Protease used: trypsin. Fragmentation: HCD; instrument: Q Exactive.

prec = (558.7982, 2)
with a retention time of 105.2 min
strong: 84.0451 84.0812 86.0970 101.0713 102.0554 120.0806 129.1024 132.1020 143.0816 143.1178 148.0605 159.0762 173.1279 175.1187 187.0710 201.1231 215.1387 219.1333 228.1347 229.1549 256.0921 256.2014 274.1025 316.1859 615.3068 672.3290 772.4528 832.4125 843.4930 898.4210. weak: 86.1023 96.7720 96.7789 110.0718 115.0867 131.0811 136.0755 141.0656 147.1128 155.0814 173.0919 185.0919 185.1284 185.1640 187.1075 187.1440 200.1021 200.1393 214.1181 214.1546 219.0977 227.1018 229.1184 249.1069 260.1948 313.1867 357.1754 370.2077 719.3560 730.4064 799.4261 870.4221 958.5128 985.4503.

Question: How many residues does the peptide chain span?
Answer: The peptide is 11 residues long.

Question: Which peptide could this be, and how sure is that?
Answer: ASDAAQLAELK
P(correct): 0.99

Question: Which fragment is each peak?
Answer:
mz,ion
86.0970,immonium L/I
274.1025,b(3)
101.0713,immonium Q
129.1024,y(1)-H2O
102.0554,immonium E
159.0762,b(2)
84.0812,immonium K-NH3
256.0921,b(3)-H2O
772.4528,y(7)
84.0451,immonium E-H2O
843.4930,y(8)
131.0811,a(2)
958.5128,y(9)
147.1128,y(1)
313.1867,int(AQL)
260.1948,y(2)
141.0656,b(2)-H2O

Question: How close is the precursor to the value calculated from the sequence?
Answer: Taking 558.7984 as the calculated m/z, the error equals -0.4 ppm.

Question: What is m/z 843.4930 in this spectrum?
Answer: Peak at m/z 843.4930, assigned y(8): the last 8 residues (AAQLAELK), charge 1+.